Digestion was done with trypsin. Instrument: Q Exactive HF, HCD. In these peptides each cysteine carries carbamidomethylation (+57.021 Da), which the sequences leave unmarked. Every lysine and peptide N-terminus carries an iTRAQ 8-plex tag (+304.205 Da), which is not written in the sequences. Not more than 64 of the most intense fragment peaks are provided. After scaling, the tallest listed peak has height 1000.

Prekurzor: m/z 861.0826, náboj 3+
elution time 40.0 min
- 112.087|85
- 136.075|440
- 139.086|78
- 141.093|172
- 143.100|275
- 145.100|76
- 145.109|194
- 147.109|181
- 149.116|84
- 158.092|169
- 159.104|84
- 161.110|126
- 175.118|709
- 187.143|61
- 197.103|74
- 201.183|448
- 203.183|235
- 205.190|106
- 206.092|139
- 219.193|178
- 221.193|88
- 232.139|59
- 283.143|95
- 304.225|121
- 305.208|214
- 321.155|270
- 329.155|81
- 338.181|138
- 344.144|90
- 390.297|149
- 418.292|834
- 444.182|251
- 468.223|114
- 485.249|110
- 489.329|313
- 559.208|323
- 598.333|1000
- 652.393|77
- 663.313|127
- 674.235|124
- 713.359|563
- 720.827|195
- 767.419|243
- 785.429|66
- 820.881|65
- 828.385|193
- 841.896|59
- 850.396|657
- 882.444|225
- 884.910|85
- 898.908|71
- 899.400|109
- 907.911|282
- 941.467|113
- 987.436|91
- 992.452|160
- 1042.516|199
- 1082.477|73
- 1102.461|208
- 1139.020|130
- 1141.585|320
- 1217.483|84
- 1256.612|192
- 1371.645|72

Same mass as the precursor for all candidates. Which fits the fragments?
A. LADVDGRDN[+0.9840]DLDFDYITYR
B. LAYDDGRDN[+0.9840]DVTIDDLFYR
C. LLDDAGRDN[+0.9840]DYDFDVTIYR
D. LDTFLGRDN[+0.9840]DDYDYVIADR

Option B, LAYDDGRDN[+0.9840]DVTIDDLFYR. Matched fragment ions of the b and y series: 5 for A, 23 for B, 4 for C and 3 for D.

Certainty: 99%
Explained peaks:
m/z 175.118: y1
m/z 338.181: y2
m/z 485.249: y3
m/z 598.333: y4
m/z 713.359: y5
m/z 828.385: y6
m/z 941.467: y7
m/z 1042.516: y8
m/z 1141.585: y9
m/z 1256.612: y10
m/z 1371.645: y11
m/z 850.396: y14²⁺
m/z 907.911: y15²⁺
m/z 1082.477: y18²⁺
m/z 418.292: b1
m/z 489.329: b2
m/z 652.393: b3
m/z 767.419: b4
m/z 882.444: b5
m/z 663.313: b9²⁺
m/z 720.827: b10²⁺
m/z 820.881: b12²⁺
m/z 992.452: b15²⁺
m/z 158.092: y1-NH3
m/z 321.155: y2-NH3
m/z 468.223: y3-NH3
m/z 898.908: y15-H2O²⁺
m/z 899.400: y15-NH3²⁺
m/z 390.297: a1
m/z 329.155: internal DGR
m/z 344.144: internal IDD
m/z 444.182: internal DDGR
m/z 112.087: immonium R-NH3
m/z 136.075: immonium Y